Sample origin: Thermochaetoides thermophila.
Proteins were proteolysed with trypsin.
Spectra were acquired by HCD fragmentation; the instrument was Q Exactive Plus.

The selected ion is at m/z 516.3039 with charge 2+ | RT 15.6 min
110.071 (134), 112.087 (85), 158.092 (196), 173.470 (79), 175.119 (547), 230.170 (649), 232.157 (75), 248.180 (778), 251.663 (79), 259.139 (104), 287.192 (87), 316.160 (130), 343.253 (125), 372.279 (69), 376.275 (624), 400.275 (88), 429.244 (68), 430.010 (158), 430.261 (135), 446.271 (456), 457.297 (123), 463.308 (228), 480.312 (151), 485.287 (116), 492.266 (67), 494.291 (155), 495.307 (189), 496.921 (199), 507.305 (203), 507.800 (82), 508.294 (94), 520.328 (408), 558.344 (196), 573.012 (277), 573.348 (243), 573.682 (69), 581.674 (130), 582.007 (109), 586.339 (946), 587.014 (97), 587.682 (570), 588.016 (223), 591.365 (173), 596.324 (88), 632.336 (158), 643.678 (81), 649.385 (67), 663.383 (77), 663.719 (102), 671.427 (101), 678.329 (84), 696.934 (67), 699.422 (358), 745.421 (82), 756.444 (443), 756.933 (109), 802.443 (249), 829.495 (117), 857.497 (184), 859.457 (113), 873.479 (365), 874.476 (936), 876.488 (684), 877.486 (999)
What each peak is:
175.119: y1 +R
446.271: y4 +LGT
632.336: y6 +GE
745.421: y7 +L
287.192: b1 +[TMT6plex]-G
400.275: b2 +L
457.297: b3 +G
586.339: b4 +E
699.422: b5 +L
756.444: b6 +G
857.497: b7 +T
158.092: y1-NH3
259.139: y2-NH3
316.160: y3-NH3
429.244: y4-NH3
372.279: a2
558.344: a4
671.427: a5
829.495: a7
507.305: parent-H2O++
112.087: imm R-NH3
230.170: intact tag
Assignment: [TMT6plex]-GLGELGTR
Assignment confidence: almost certain
PTMs: a TMT 6/10/11-plex tag on the N-terminus | Elemental formula: C41[13C]4H79N12[15N]O14 | Calculated monoisotopic mass: 1030.5974 Da | Precursor mass error: -4.0 ppm | Bonds covered: 7 of 7 | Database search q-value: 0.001 | Taxon: Chaetomium thermophilum | Residues the ladder does not order: none